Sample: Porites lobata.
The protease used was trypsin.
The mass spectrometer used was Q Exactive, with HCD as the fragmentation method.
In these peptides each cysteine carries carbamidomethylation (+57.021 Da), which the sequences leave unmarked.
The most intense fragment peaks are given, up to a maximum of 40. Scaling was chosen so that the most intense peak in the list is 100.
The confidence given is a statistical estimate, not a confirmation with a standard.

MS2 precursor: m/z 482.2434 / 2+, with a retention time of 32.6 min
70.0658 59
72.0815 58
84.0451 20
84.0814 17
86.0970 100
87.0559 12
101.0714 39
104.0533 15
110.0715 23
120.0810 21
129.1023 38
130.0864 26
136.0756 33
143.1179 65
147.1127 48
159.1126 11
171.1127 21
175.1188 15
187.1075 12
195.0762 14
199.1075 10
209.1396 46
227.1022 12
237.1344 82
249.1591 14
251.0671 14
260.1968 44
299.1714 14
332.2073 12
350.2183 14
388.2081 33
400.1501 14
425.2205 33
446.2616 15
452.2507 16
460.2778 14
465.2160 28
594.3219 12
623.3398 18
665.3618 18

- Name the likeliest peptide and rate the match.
  NPEYAEIK
How sure: 0.99
Runners-up: none in contention

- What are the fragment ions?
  {"70.0658": "imm. P", "84.0451": "imm. E-H2O", "84.0814": "imm. K-NH3", "86.0970": "imm. L/I", "87.0559": "a1", "129.1023": "y1-H2O", "130.0864": "y1-NH3", "136.0756": "imm. Y", "147.1127": "y1", "195.0762": "b2-NH3", "260.1968": "y2", "425.2205": "y7^2+", "460.2778": "y4", "623.3398": "y5"}
Another precursor seems to contribute: AVQAAASAFK (2+), giving b2 171.1127, b3 299.1714, y4 452.2507, y6 594.3219, y7 665.3618